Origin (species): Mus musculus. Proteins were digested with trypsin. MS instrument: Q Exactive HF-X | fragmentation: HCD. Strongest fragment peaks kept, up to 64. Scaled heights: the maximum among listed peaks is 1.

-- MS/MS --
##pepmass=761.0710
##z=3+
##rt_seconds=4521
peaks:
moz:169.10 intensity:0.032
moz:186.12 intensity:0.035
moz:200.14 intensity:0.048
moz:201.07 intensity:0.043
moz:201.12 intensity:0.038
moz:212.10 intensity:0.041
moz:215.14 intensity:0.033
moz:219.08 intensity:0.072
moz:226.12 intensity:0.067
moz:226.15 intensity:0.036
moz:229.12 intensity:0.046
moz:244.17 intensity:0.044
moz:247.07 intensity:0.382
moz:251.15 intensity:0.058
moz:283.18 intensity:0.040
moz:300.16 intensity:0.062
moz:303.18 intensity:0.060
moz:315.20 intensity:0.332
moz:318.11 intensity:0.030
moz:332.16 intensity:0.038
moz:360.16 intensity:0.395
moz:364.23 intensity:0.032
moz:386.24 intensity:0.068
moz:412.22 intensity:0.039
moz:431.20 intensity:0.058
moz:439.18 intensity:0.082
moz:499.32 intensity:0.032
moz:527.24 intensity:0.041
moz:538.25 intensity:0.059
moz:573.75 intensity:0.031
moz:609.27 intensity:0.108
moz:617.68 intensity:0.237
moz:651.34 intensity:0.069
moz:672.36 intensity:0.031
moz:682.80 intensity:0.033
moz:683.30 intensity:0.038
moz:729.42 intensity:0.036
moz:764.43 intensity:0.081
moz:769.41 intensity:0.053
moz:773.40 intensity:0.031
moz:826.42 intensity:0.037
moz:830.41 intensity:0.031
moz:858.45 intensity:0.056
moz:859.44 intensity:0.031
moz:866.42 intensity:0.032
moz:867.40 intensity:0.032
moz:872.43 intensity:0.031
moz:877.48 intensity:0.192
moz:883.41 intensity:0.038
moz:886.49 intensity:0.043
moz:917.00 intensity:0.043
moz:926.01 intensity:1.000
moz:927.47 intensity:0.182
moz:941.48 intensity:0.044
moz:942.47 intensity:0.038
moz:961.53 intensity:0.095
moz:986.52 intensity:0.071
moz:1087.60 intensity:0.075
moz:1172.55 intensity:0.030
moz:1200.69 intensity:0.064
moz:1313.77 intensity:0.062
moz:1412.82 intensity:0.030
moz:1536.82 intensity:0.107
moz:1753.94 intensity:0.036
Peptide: MDLAPPEDVLLTKETELAPAK
Confidence: confident
Mods: none | Precursor mass error: -0.5 ppm | Explained intensity: 66% | Backbone bonds with an ion: 14 of 20 | Protein: Microtubule-associated protein 4 (Map4, P27546) | Neutral mass: 2280.191 Da | Order taken from the database: M1-D2, P6-E7, T12-K13, T15-E16, P19-K21
Peaks accounted for: AP internal (169.10) | y2-18 (200.14) | y2-17 (201.12) | LT internal (215.14) | a2 (219.08) | DL internal (229.12) | b2 (247.07) | DLA internal (300.16) | y3 (315.20) | a3 (332.16) | b3 (360.16) | y4 (386.24) | b4 (431.20) | PPED internal (439.18) | y5 (499.32) | PPEDV internal (538.25) | PPEDVL internal (651.34) | y7 (729.42) | y14^2 (764.43) | y8 (858.45) | y16^2 (877.48) | y17-18^2 (917.00) | y17^2 (926.01) | y18^2 (961.53) | y10 (1087.60) | y11 (1200.69) | y12 (1313.77) | y13 (1412.82) | y16 (1753.94)